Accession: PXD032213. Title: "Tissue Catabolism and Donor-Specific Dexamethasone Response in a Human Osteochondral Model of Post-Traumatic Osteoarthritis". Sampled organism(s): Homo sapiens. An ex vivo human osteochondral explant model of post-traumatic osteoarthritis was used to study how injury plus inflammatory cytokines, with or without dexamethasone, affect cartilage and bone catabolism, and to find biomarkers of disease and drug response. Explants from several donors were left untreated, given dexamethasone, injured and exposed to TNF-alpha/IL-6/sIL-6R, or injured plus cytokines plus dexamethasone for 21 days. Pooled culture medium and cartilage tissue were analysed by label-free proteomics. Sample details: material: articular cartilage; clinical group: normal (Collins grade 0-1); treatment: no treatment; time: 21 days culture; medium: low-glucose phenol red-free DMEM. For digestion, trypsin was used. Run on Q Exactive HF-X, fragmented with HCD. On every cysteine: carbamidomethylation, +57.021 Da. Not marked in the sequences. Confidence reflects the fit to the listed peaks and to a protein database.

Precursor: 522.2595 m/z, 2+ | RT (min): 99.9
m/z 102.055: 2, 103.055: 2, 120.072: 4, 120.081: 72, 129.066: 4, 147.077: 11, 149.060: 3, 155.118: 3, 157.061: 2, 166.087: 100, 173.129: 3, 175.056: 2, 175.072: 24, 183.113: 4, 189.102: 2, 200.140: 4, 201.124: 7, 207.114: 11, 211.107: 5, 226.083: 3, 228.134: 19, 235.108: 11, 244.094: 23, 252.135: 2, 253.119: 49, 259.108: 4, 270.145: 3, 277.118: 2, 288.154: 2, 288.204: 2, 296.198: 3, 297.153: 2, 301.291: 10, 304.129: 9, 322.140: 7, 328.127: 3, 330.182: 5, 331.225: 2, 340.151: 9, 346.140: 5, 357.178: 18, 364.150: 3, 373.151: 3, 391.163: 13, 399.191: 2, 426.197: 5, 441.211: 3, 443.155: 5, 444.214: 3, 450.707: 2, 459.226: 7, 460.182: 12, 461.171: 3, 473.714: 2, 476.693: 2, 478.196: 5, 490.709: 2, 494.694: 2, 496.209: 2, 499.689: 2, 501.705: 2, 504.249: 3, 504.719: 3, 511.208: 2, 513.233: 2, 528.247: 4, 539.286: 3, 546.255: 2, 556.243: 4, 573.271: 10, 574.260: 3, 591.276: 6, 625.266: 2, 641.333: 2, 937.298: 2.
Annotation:
y1+	166.09
y2+	253.12
y3+	340.15
b2+	228.13
b3+	357.18
b4+	504.25
b5+	591.28
y2-H2O+	235.11
y3-H2O+	322.14
b2-NH3+	211.11
b5-H2O+	573.27
a2+	200.14
internal SS-CO	147.08
internal SS-H2O	157.06
internal SI-CO	173.13
internal SS	175.07
internal SI-H2O	183.11
internal SI	201.12
internal NE-H2O	226.08
internal NE	244.09
internal EF-H2O	259.11
internal SIS-H2O	270.15
internal EF	277.12
internal SIS	288.15
internal EFS-H2O	346.14
internal EFS	364.15
internal NEF-H2O	373.15
internal NEF	391.16
internal NEFS	478.20
imm(E)	102.06
imm(F)	120.08
First choice: INEFSISSF 99%
Modifications: none
Precursor error: +7.0 ppm
Explained intensity: 74%
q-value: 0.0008
From protein: Fibromodulin (FMOD, Q06828)
Protein positions: 325-333
Precursor neutral mass: 1042.504 Da